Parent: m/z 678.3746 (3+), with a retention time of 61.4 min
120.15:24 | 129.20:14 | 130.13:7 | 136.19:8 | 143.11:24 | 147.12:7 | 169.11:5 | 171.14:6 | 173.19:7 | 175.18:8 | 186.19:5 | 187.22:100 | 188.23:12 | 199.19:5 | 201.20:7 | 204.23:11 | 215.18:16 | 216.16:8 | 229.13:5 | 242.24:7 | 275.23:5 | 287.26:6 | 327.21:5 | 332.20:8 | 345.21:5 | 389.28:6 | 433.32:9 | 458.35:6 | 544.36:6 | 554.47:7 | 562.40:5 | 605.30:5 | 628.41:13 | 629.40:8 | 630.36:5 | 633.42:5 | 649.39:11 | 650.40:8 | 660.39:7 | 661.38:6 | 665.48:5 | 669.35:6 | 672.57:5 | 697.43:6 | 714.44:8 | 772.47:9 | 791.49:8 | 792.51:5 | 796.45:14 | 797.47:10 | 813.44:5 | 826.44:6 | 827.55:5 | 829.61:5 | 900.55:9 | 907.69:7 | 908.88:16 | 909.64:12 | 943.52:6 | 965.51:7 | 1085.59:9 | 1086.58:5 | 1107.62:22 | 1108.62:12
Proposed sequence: [+57.0215]-ISSIQQIVPALELANSHR (70%)
Precursor neutral mass: 2032.102 Da
Peak assignments: {"175.18": "y1", "826.44": "y7", "1107.62": "y10", "554.47": "y10 2+", "171.14": "b1", "345.21": "b3", "458.35": "b4", "714.44": "b6", "327.21": "b3-H2O", "143.11": "a1", "1108.62": "y10 13C"}

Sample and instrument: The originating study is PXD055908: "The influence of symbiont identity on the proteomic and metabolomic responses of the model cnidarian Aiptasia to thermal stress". The sample derives from Exaiptasia diaphana. The sample: material: host tissue fraction (symbionts removed). Cleaved with trypsin. Tandem mass spectra were obtained on Orbitrap Fusion Lumos by means of HCD fragmentation. Expect fragment mass errors of up to 0.5 m/z.